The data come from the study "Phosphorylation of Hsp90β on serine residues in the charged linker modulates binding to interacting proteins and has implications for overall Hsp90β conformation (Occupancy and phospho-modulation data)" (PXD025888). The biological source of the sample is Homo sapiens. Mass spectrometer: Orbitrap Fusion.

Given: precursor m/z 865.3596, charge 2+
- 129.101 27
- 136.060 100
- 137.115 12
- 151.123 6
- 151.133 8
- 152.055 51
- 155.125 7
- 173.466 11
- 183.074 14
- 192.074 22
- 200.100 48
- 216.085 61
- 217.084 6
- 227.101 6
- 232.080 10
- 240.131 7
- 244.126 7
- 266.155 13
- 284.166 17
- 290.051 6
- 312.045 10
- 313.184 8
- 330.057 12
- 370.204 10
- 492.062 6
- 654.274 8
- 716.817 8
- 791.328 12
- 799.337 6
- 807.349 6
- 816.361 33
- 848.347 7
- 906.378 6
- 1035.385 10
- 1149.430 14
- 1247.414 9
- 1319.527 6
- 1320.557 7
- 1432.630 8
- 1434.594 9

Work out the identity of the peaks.
155.125 (y1+), 284.166 (y2+), 1247.414 (y10+), 200.100 (b2+), 313.184 (b3+), 370.204 (b4+), 137.115 (y1-H2O+), 266.155 (y2-H2O+), 654.274 (y6-H3PO4+), 791.328 (y7-H3PO4+), 1149.430 (y10-H3PO4+), 1432.630 (y13-H3PO4+), 716.817 (y13-H3PO4++), 183.074 (b2-NH3+), 816.361 (precursor-H3PO4++)

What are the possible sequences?
AQLGINEDHS(ph)EGDEK(+8)
P(correct): 0.99
Other contenders: n/a

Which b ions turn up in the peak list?
b2, b3 and b4.

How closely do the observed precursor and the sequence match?
Calculated m/z 865.3614 implies an error of -2.1 ppm.

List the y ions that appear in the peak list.
y1, y2 and y10.

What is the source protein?
Cytospin-A (SPECC1L, Q69YQ0), residues 211 to 225.